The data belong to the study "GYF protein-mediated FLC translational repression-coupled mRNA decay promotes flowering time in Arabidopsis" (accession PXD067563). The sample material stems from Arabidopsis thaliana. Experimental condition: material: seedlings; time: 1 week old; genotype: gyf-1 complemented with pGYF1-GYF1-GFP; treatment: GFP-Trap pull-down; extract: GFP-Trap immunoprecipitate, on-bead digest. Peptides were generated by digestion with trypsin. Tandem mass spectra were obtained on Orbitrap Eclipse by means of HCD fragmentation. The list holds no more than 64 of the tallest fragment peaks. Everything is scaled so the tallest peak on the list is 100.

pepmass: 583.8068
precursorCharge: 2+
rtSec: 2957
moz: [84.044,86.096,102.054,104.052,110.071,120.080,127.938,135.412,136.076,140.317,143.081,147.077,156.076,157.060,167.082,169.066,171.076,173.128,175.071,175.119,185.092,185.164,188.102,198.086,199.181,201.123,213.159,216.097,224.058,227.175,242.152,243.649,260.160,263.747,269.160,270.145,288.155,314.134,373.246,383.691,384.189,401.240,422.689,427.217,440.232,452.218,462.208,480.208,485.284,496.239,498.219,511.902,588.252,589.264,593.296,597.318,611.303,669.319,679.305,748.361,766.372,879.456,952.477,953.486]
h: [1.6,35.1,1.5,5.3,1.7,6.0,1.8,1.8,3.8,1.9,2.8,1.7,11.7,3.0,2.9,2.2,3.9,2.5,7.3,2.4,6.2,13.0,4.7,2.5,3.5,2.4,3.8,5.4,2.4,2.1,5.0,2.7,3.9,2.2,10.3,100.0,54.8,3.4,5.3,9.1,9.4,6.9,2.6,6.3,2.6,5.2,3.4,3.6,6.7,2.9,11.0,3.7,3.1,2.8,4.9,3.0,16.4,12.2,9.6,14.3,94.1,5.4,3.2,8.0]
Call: SSLLPSPTDLH, probability 0.99
Intensity explained: 76%
Cleavages seen: 7 of 10
Measured neutral mass: 1165.599 Da
Specificity: one end was not made by the enzyme
Residues whose order the peaks leave open: S6-T8
Explained peaks: 156.076 (y1); 269.160 (y2); 384.189 (y3); 669.319 (y6); 766.372 (y7); 383.691 (y7²⁺); 879.456 (y8); 440.232 (y8²⁺); 175.071 (b2); 288.155 (b3); 401.240 (b4); 748.361 (y7-H2O); 157.060 (b2-H2O); 270.145 (b3-H2O); 147.077 (a2); 260.160 (a3); 373.246 (a4); 167.082 (PS-H2O internal); 173.128 (SL-CO internal); 185.092 (PS internal); 199.181 (LL-CO internal); 201.123 (SL internal); 227.175 (LL internal); 314.134 (PTD internal); 427.217 (PTDL internal); 498.219 (PSPTD internal); 611.303 (PSPTDL internal); 86.096 (imm L/I); 110.071 (imm H)